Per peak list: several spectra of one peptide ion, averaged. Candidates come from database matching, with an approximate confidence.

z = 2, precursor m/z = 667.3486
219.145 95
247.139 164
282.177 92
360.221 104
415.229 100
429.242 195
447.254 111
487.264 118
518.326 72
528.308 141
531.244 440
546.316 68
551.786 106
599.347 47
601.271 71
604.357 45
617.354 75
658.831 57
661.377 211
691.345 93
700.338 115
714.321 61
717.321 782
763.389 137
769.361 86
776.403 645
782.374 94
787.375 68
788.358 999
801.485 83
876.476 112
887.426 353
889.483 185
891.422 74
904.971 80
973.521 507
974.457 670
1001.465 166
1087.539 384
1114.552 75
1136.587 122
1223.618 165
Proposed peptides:
1) FVLSVAWSPDGR, probability 99%
Share of listed intensity explained: 57%
Order not fixed by the main ion series: F1-V2, S8-R12
Peaks accounted for:
m/z 531.24: y5
m/z 717.32: y6
m/z 788.36: y7
m/z 887.43: y8
m/z 974.46: y9
m/z 1087.54: y10
m/z 247.14: b2
m/z 360.22: b3
m/z 447.25: b4
m/z 546.32: b5
m/z 617.35: b6
m/z 429.24: b4-H2O
m/z 528.31: b5-H2O
m/z 599.35: b6-H2O
m/z 219.15: a2
m/z 518.33: a5
m/z 658.83: parent-NH3²⁺

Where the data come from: In terms of species, the sample is from Zea mays. Fragment ions were generated by CID.